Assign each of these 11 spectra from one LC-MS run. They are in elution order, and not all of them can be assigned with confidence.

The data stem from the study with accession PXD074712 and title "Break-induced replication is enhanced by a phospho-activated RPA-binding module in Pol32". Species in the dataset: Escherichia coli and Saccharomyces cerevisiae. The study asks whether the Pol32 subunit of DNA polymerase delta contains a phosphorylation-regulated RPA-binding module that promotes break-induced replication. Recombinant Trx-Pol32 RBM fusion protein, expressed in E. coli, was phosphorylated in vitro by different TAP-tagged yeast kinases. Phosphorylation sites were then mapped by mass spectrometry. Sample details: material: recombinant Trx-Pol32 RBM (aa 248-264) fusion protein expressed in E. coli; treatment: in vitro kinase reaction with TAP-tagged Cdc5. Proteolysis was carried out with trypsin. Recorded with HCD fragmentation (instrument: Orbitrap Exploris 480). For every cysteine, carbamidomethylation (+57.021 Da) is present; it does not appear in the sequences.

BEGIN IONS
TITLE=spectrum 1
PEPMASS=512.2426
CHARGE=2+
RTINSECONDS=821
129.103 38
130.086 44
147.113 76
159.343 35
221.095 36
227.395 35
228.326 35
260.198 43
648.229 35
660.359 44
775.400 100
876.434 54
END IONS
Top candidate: M(+15.99)TDNNTALK, firm, 99%
Matched peaks:
* 775.400 = y7+
* 147.113 = y1+
* 876.434 = y8+
* 660.359 = y6+
* 130.086 = y1-NH3+
* 260.198 = y2+
* 129.103 = y1-H2O+
* 221.095 = a2+

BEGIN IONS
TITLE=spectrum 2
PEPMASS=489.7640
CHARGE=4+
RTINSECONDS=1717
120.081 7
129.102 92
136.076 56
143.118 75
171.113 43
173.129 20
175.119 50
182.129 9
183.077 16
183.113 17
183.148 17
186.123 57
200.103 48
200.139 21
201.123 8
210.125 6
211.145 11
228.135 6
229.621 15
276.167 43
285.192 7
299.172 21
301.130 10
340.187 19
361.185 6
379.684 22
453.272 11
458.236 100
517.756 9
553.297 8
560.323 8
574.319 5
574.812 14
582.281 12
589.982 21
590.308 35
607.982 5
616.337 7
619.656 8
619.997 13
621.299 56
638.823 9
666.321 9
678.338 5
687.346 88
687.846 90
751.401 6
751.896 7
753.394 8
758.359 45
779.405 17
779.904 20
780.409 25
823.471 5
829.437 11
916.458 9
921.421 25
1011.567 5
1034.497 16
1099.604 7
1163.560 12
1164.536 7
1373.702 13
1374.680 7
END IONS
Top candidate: VAQVGKPLELYHYPADR, firm, 99%
Matched peaks:
* 458.236 = y4+
* 687.846 = y11++ 13C
* 687.346 = y11++
* 143.118 = a2+
* 186.123 = internal-GK
* 136.076 = Imm-Y
* 621.299 = y5+
* 175.119 = y1+
* 200.103 = internal-AQ
* 758.359 = y6+
* 171.113 = b2+
* 780.409 = y13++ 13C
* 921.421 = y7+
* 379.684 = y6++
* 200.139 = internal-QV-CO
* 299.172 = b3+
* 779.904 = y13++
* 340.187 = internal-PLE
* 183.148 = internal-PL-CO
* 1034.497 = y8+
* 229.621 = y4++
* 1373.702 = y11+
* 1163.560 = y9+
* 582.281 = y9++
* 453.272 = internal-PLEL
* 211.145 = internal-PL
* 829.437 = y14++
* 301.130 = internal-YH
* 517.756 = y8++
* 638.823 = y10++
* 753.394 = internal-PLELYH
* 553.297 = y14+++
* 619.656 = y16+++
* 751.896 = y12++ 13C
* 616.337 = internal-PLELY
* 285.192 = internal-VGK
* 228.135 = internal-QV
* 361.185 = y3+
* 751.401 = y12++
* 678.338 = y11-H2O++

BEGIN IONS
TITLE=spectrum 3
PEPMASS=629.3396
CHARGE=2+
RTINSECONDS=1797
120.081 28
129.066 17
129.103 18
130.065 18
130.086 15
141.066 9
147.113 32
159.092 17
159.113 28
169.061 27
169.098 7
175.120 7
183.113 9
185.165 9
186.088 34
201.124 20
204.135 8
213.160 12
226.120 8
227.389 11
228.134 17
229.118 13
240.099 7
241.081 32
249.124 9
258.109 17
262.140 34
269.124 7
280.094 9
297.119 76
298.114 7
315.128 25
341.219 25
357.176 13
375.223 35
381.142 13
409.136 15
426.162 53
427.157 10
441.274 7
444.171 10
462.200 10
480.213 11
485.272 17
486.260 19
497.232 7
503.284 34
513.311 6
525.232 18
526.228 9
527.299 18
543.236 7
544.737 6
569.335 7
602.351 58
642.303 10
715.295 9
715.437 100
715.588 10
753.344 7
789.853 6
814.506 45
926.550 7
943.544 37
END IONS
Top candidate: EGQEVIVQIDK, firm, 99%
Matched peaks:
* 715.437 = y6+
* 297.119 = b3-H2O+
* 602.351 = y5+
* 426.162 = b4-H2O+
* 814.506 = y7+
* 943.544 = y8+
* 375.223 = y3+
* 503.284 = y4+
* 262.140 = y2+
* 186.088 = internal-GQ
* 147.113 = y1+
* 169.061 = b2-H2O+
* 341.219 = internal-IVQ
* 315.128 = b3+
* 201.124 = internal-EV-CO
* 486.260 = y4-NH3+
* 129.103 = y1-H2O+
* 525.232 = b5-H2O+
* 527.299 = y9-H2O++
* 485.272 = y4-H2O+
* 228.134 = internal-VQ
* 258.109 = internal-QE
* 130.086 = y1-NH3+
* 357.176 = internal-QEV
* 229.118 = internal-EV
* 213.160 = internal-VI
* 444.171 = b4+
* 185.165 = internal-VI-CO
* 240.099 = internal-QE-H2O
* 543.236 = b5+
* 441.274 = internal-EVIV

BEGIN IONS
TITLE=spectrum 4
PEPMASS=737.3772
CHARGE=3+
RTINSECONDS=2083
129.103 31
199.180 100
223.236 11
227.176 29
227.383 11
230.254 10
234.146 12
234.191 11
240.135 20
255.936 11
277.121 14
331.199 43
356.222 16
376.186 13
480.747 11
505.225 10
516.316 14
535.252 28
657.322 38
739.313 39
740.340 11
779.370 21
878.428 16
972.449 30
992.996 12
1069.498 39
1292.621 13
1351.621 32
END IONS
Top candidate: IIEFVEKPANPPSMPNDPSK, good, 90%
Matched peaks:
* 199.180 = a2+
* 331.199 = y3+
* 1069.498 = y10+
* 657.322 = y6+
* 1351.621 = y13+
* 129.103 = y1-H2O+
* 972.449 = y9+
* 227.176 = b2+
* 535.252 = y10++
* 356.222 = b3+
* 277.121 = internal-EF
* 376.186 = internal-EFV
* 234.146 = y2+

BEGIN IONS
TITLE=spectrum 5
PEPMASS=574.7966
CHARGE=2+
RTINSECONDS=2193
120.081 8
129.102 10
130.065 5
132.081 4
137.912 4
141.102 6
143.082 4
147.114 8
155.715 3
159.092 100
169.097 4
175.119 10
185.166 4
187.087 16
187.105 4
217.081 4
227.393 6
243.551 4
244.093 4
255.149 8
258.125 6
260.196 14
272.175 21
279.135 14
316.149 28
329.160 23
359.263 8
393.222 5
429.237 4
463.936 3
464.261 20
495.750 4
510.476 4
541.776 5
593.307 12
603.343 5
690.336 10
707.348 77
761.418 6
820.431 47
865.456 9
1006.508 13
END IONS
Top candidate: AAWINEAAFR, firm, 99%
Matched peaks:
* 159.092 = Imm-W
* 707.348 = y6+
* 820.431 = y7+
* 329.160 = b3+
* 464.261 = y4+
* 1006.508 = y8+
* 593.307 = y5+
* 175.119 = y1+
* 120.081 = Imm-F
* 258.125 = internal-AW
* 393.222 = y3+
* 143.082 = b2+
* 244.093 = internal-NE

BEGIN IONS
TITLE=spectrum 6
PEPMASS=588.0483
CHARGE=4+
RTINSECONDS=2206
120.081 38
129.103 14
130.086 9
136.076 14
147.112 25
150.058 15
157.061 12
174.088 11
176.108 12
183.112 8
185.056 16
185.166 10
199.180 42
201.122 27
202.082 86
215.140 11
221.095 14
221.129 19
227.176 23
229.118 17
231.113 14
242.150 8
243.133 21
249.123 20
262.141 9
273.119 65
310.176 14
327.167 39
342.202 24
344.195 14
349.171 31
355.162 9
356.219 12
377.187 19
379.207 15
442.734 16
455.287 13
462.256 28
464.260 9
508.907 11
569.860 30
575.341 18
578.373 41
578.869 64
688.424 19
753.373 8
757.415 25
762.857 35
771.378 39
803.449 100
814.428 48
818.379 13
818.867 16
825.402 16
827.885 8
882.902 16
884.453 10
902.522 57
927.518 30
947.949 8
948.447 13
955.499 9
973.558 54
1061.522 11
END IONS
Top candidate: ILEVLQEPDNHHVSAEDLYK, good, 90%
Matched peaks:
* 199.180 = a2+
* 762.857 = y13++
* 147.112 = y1+
* 227.176 = b2+
* 882.902 = y15-NH3++
* 818.867 = y14-NH3++
* 825.402 = y7+
* 129.103 = y1-H2O+
* 310.176 = y2+
* 136.076 = Imm-Y
* 455.287 = b4+
* 948.447 = y16++ 13C
* 818.379 = y14-H2O++
* 356.219 = b3+
* 508.907 = y13+++
* 1061.522 = y9+
* 130.086 = y1-NH3+
* 947.949 = y16++

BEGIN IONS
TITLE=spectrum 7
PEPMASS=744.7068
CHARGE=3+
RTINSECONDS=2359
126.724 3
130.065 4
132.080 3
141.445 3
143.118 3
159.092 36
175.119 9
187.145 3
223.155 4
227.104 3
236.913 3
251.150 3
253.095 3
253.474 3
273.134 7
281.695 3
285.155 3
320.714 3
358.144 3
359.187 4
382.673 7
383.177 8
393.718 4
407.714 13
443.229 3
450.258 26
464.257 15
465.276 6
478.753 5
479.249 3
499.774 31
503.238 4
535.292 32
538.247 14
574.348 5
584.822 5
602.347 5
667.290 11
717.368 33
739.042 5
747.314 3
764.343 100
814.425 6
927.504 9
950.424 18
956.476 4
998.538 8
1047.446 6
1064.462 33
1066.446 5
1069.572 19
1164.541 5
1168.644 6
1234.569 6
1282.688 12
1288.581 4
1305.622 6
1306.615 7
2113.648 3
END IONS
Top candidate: ITIHHDPIAAVNWPEMTMR, firm, 99%
Matched peaks:
* 764.343 = y6+
* 159.092 = Imm-W
* 717.368 = b6+
* 1064.462 = y8+
* 535.292 = b10++
* 499.774 = b9++
* 1069.572 = b10+
* 950.424 = y7+
* 464.257 = b8++
* 538.247 = y4+
* 407.714 = b7++
* 1282.688 = b12+
* 667.290 = y5+
* 927.504 = b8+
* 175.119 = y1+
* 998.538 = b9+
* 382.673 = y6++
* 1234.569 = y10+
* 814.425 = b7+
* 1168.644 = b11+
* 1047.446 = y8-NH3+
* 465.276 = b4+
* 584.822 = b11++
* 602.347 = b5+
* 574.348 = a5+
* 359.187 = b6++
* 223.155 = internal-IH-CO
* 1288.581 = y11-NH3+
* 503.238 = internal-IHHD
* 227.104 = internal-PE
* 251.150 = internal-IH
* 285.155 = internal-AVN
* 253.095 = internal-HD
* 747.314 = y6-NH3+
* 187.145 = a2+
* 358.144 = internal-PEM

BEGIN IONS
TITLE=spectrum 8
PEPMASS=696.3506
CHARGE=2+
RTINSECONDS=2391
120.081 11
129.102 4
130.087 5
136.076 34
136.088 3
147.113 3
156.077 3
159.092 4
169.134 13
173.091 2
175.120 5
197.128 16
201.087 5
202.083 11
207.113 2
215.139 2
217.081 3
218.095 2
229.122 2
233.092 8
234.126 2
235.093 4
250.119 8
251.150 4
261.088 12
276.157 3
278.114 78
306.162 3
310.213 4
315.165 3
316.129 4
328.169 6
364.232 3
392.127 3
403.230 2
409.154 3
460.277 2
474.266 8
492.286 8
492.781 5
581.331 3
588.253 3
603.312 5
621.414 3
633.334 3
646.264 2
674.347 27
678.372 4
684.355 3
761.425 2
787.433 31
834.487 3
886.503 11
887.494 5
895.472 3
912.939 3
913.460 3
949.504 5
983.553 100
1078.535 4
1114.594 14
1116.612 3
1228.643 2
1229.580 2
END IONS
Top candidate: YNMPVIAEAVER, firm, 99%
Matched peaks:
* 983.553 = y9+
* 278.114 = b2+
* 136.076 = Imm-Y
* 787.433 = y7+
* 674.347 = y6+
* 197.128 = internal-PV
* 1114.594 = y10+
* 169.134 = internal-PV-CO
* 261.088 = b2-NH3+
* 886.503 = y8+
* 492.286 = y9++
* 474.266 = y4+
* 250.119 = a2+
* 328.169 = internal-MPV
* 201.087 = internal-AE
* 603.312 = y5+
* 175.120 = y1+
* 310.213 = internal-PVI
* 392.127 = b3-NH3+
* 581.331 = internal-PVIAEA
* 409.154 = b3+
* 588.253 = b5-NH3+
* 173.091 = internal-AE-CO
* 1228.643 = y11+
* 403.230 = y3+

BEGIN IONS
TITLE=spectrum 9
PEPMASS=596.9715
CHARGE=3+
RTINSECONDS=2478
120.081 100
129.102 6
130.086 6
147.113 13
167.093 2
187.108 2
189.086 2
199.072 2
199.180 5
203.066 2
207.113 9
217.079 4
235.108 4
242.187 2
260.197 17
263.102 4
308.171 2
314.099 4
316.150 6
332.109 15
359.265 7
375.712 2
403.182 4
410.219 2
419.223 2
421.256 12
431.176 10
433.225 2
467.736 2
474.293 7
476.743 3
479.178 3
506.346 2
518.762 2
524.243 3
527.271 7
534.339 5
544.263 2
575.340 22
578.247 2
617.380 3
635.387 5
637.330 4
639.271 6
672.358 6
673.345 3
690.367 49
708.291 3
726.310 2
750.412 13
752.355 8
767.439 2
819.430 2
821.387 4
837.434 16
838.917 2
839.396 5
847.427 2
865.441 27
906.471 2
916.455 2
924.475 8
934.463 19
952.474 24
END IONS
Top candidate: DHLVATVESYAPLM(+15.99)AR, tentative, 55%; alternatively another sequence or form, tentative, 45%
Matched peaks:
* 865.441 = b8+
* 952.474 = b9+
* 934.463 = b9-H2O+
* 837.434 = y7+
* 421.256 = internal-HLVA
* 924.475 = y8+
* 316.150 = internal-VES
* 637.330 = b6+
* 476.743 = b9++
* 847.427 = b8-H2O+
* 419.223 = y7++
* 467.736 = b9-H2O++
* 433.225 = b8++

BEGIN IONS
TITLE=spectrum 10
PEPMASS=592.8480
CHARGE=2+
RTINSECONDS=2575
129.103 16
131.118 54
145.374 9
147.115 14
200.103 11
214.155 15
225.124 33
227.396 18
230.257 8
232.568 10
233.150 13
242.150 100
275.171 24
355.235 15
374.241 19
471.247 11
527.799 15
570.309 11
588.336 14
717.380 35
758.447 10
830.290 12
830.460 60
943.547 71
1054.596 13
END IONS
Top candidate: LQLLEDVVGAK, firm, 99%
Matched peaks:
* 242.150 = b2+
* 943.547 = y9+
* 830.460 = y8+
* 717.380 = y7+
* 225.124 = b2-NH3+
* 275.171 = y3+
* 374.241 = y4+
* 129.103 = y1-H2O+
* 214.155 = a2+
* 355.235 = b3+
* 527.799 = y10-NH3++
* 588.336 = y6+
* 147.115 = y1+
* 471.247 = internal-LLED

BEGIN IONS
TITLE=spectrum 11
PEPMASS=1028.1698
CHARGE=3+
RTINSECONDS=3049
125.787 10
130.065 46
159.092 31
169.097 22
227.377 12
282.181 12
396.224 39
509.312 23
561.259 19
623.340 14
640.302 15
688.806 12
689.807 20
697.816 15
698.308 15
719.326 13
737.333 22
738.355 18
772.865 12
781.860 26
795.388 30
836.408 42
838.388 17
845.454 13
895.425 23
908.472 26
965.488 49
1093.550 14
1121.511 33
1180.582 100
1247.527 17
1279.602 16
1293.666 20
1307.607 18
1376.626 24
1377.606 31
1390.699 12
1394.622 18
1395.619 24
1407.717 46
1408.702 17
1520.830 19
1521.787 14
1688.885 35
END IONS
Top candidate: FDHHSIVGNNWSPALNISQGLGDDFTLK, firm, 99%
Matched peaks:
* 1180.582 = y11+
* 965.488 = y9+
* 1407.717 = y13+
* 836.408 = b7+
* 396.224 = internal-PALN
* 1688.885 = y16+
* 1121.511 = b10+
* 1377.606 = b12-NH3+
* 159.092 = Imm-W
* 795.388 = y7+
* 908.472 = y8+
* 781.860 = b14++
* 1395.619 = b12+ 13C
* 895.425 = b16++
* 169.097 = internal-PA
* 737.333 = b6+
* 1293.666 = y12+
* 561.259 = b10++
* 1394.622 = b12+
* 697.816 = b12++
* 1093.550 = y10+
* 623.340 = y5+
* 719.326 = b6-H2O+
* 282.181 = internal-PAL
* 688.806 = b12-H2O++